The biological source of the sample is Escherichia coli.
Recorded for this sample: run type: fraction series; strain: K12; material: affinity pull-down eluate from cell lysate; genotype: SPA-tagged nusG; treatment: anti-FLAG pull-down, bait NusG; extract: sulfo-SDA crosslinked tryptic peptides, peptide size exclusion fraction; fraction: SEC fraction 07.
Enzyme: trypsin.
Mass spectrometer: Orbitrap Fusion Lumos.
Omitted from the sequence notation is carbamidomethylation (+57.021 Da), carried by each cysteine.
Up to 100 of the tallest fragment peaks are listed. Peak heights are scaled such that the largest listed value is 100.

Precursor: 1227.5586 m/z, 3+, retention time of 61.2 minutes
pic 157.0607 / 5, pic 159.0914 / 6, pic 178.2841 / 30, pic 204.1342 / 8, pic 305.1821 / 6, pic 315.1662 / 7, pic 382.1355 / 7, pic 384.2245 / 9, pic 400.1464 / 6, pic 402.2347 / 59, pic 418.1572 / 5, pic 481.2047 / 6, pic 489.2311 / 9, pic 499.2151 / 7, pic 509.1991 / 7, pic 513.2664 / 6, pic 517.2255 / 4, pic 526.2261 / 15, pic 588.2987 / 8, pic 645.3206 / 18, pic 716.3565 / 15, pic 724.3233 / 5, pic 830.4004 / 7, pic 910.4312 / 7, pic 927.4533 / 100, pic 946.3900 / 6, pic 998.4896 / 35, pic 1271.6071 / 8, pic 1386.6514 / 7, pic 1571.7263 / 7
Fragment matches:
| m/z | ion |
|---|---|
| 204.13 | y2+ |
| 305.18 | y3+ |
| 402.23 | y4+ |
| 588.30 | y6+ |
| 645.32 | y7+ |
| 716.36 | y8+ |
| 830.40 | y9+ |
| 927.45 | y10+ |
| 998.49 | y11+ |
| 1271.61 | y13+ |
| 1571.73 | y15+ |
| 418.16 | b5+ |
| 517.23 | b6+ |
| 384.22 | y4-H2O+ |
| 513.27 | y5-H2O+ |
| 910.43 | y10-NH3+ |
| 157.06 | b2-H2O+ |
| 400.15 | b5-H2O+ |
| 499.22 | b6-H2O+ |
| 946.39 | b10-NH3+ |
| 489.23 | a6+ |
| 526.23 | internal PNAGGE |
| 159.09 | Imm-W |
Suggested sequence: SSEGGVFNNAAQVWNHTFYWNCLAPNAGGEPTGK - 90%
Formula: C163H230N46O51S | Precursor mass error: +0.0 ppm | Matched intensity: 84% | Protein: Superoxide dismutase [Fe] (sodB, P0AGD5) | Location: 59-92 | Species: Escherichia coli